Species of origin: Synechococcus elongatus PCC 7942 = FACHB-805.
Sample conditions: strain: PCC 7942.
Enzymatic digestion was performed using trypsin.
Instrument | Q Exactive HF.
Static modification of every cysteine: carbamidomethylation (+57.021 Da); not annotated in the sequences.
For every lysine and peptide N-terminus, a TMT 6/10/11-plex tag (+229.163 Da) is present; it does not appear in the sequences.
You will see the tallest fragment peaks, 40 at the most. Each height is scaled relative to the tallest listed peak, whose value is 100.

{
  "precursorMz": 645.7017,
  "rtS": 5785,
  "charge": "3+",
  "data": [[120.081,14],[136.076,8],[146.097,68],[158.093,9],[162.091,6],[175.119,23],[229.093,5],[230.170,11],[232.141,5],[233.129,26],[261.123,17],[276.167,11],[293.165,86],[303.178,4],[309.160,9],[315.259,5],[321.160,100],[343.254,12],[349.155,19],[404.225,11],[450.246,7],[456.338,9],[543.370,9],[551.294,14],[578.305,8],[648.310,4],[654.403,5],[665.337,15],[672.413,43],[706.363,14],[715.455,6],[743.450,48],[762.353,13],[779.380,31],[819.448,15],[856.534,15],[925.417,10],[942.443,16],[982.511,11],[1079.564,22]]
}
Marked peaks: 175.119: y1 | 232.141: y2 | 303.178: y3 | 450.246: y4 | 578.305: y5 | 706.363: y6 | 819.448: y7 | 982.511: y8 | 1079.564: y9 | 343.254: b1 | 456.338: b2 | 543.370: b3 | 672.413: b4 | 743.450: b5 | 856.534: b6 | 158.093: y1-17 | 654.403: b4-18 | 315.259: a1 | 715.455: a5 | 120.081: F immonium | 136.076: Y immonium | 230.170: intact tag
Candidate: ILSEALPYLQQFAGR
Confidence: 99%
Other possibilities: none
Modified residues: only the fixed ones; Formula: C87[13C]4H144N21[15N]O24; Precursor error: +0.2 ppm; Explained intensity: 40%; Cleavages seen: 14 of 14; Taxon: Synechococcus elongatus; Neutral mass: 1934.083 Da